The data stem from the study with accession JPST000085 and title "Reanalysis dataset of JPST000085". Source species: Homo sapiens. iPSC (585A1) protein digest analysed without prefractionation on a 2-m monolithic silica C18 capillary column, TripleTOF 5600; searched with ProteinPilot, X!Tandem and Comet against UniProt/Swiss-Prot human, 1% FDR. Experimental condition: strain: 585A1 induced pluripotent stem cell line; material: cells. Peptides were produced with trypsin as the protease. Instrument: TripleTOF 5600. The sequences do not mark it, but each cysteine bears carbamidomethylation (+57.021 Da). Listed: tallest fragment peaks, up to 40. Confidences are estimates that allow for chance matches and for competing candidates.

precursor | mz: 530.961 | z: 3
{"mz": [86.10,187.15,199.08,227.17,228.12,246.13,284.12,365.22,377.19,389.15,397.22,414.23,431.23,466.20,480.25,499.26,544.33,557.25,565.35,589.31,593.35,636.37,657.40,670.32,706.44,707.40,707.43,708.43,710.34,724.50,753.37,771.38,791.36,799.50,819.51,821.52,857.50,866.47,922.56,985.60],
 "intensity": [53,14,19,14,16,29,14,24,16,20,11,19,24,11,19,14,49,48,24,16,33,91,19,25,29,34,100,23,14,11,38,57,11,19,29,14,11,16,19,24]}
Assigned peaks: 365.22: y3, 565.35: y5, 636.37: y6, 707.40: y7, 389.15: b3, 557.25: b5, 670.32: b6, 771.38: b7, 544.33: y11-H2O²⁺, 593.35: y12-NH3²⁺, 753.37: b7-H2O, 866.47: b8-H2O, 246.13: a2, 86.10: imm(L/I)
Likeliest peptide: CLDPALTIAASLAFK, very high
Elemental formula: C72H119N17O21S
Monoisotopic mass: 1589.8487 Da
Bond coverage: 8 of 14
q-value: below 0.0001
Protein match: Putative ATP-dependent RNA helicase DHX57 (DHX57, Q6P158)
Measured neutral mass: 1589.861 Da